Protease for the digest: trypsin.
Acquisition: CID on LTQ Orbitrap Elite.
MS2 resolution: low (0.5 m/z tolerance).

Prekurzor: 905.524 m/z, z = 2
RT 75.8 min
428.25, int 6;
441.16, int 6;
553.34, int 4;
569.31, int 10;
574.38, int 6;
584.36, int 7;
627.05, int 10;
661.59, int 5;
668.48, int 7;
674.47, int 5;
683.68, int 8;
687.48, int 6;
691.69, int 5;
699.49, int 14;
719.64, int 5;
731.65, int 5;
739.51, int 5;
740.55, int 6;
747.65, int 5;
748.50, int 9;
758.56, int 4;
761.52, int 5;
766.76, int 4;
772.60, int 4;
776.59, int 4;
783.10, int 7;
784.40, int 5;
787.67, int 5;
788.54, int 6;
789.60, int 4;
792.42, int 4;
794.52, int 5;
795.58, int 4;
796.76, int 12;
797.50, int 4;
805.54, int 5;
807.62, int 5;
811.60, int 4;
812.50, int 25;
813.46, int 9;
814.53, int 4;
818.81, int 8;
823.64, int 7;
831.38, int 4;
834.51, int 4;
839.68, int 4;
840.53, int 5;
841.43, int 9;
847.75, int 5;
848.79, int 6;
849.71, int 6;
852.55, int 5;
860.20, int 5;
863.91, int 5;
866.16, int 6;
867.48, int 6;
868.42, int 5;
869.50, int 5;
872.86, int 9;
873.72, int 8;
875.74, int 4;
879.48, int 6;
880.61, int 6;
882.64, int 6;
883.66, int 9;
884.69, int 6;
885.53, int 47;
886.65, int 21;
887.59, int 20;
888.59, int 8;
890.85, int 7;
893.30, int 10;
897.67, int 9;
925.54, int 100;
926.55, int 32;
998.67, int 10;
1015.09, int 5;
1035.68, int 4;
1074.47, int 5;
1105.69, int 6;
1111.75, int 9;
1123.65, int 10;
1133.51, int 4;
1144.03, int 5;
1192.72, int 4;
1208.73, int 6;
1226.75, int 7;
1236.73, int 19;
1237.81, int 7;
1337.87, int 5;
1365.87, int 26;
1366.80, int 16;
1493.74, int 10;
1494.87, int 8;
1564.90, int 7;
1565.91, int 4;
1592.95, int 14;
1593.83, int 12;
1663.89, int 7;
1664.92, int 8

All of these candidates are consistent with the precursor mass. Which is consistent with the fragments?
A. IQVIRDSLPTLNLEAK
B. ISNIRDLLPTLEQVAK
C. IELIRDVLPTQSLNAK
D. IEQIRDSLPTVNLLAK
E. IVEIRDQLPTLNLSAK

The answer is B, ISNIRDLLPTLEQVAK.

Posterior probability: 0.99
Peaks accounted for:
mz,ion
574.38,y5+
584.36,b5+
687.48,y6+
699.49,b6+
748.50,y13++
784.40,a7+
788.54,y7+
794.52,b7-H2O+
805.54,y14++
812.50,b7+
813.46,b7+ M+1
867.48,y8-H2O+
885.53,y8+
886.65,y8+ M+1
925.54,b8+
926.55,b8+ M+1
998.67,y9+
1105.69,b10-H2O+
1111.75,y10+
1123.65,b10+
1226.75,y11+
1236.73,b11+
1237.81,b11+ M+1
1365.87,b12+
1366.80,b12+ M+1
1493.74,b13+
1494.87,b13+ M+1
1564.90,a14+
1592.95,b14+
1593.83,b14+ M+1
1663.89,b15+
1664.92,b15+ M+1